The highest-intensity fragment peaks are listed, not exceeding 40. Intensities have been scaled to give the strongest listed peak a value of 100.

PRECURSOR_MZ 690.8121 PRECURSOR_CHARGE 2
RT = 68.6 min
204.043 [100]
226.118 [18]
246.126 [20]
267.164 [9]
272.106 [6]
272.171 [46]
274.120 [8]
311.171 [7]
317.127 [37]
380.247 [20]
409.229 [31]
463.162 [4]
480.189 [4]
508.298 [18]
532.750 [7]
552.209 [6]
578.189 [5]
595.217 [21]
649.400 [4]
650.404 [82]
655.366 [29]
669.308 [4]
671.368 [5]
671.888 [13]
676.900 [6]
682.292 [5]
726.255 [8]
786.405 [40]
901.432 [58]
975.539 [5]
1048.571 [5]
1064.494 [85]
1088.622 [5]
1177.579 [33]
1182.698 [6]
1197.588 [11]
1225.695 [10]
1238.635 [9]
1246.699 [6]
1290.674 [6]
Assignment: [Carbamyl]-C[Carbamidomethyl]IYDMFVHPR
Match confidence: near certain
Explained intensity: 65% | Species: Homo sapiens
Peak assignments:
272.171: y2
409.229: y3
508.298: y4
655.366: y5
786.405: y6
901.432: y7
1064.494: y8
532.750: y8²⁺
1177.579: y9
204.043: b1
317.127: b2
480.189: b3
595.217: b4
726.255: b5
682.292: precursor-NH3²⁺

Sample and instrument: In terms of species, the sample is from Homo sapiens. The sample: strain: BT-474; material: cultured breast cancer cells; extract: full proteome, hydrophilic strong anion exchange fractionation; fraction: 13. MS2 fragmentation method: HCD.